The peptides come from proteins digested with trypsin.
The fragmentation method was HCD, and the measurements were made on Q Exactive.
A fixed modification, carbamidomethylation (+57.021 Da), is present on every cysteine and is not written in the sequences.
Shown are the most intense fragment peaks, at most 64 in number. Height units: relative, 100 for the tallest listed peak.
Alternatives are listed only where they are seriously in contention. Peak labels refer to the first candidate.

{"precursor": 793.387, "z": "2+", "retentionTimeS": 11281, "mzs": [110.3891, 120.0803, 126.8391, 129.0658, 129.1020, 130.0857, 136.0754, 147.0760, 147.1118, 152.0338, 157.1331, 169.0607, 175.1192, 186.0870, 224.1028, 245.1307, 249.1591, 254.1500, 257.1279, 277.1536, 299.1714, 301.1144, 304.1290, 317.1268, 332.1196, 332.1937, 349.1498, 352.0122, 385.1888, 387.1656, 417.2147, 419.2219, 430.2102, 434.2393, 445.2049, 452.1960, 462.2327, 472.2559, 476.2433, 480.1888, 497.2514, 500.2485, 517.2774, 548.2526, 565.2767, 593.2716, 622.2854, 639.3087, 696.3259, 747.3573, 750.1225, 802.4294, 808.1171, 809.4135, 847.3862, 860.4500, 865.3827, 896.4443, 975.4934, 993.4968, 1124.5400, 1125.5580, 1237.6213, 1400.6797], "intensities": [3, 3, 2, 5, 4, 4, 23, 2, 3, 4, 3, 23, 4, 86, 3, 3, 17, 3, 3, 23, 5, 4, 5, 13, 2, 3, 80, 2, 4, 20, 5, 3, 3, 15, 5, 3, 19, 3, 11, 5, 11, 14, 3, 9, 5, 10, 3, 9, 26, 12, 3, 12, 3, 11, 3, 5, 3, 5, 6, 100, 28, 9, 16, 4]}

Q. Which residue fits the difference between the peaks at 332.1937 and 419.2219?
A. The gap is 87.0282, which matches serine (S), residue mass 87.0320.

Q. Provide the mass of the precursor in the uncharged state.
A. The neutral mass is 1584.759 Da, from (m/z − 1.00728) × 2.

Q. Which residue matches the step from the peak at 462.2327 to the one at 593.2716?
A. Delta = 131.0389; match: methionine (M) (residue mass 131.0405).

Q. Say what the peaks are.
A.
y(1) +K: 147.1118
y(3) +NA: 332.1937
y(4) +S: 419.2219
y(5) +G: 476.2433
y(6) +Y: 639.3087
y(7) +G: 696.3259
y(8) +I: 809.4135
y(9) +S: 896.4443
y(10) +P: 993.4968
y(10)++: 497.2514
y(11) +M: 1124.5400
y(12) +L: 1237.6213
y(13) +Y: 1400.6797
b(2) +GQ: 186.0870
b(3) +Y: 349.1498
b(4) +L: 462.2327
b(5) +M: 593.2716
y(1)-H2O: 129.1020
y(1)-NH3: 130.0857
y(6)-NH3: 622.2854
y(10)-H2O: 975.4934
b(2)-NH3: 169.0607
b(3)-NH3: 332.1196
b(4)-NH3: 445.2049
a(4): 434.2393
a(5): 565.2767
internal-LM: 245.1307
internal-YL-CO: 249.1591
internal-YL: 277.1536
imm Y: 136.0754

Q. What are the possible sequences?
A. GQYLMPSIGYGSNAK, 0.99

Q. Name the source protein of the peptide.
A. 60S ribosomal protein L32 (TRIADDRAFT_36930, B3RKJ8, Trichoplax adhaerens), residues 49 to 63.

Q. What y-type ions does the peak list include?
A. y1, y3, y4, y5, y6, y7, y8, y9, y10, y11, y12 and y13.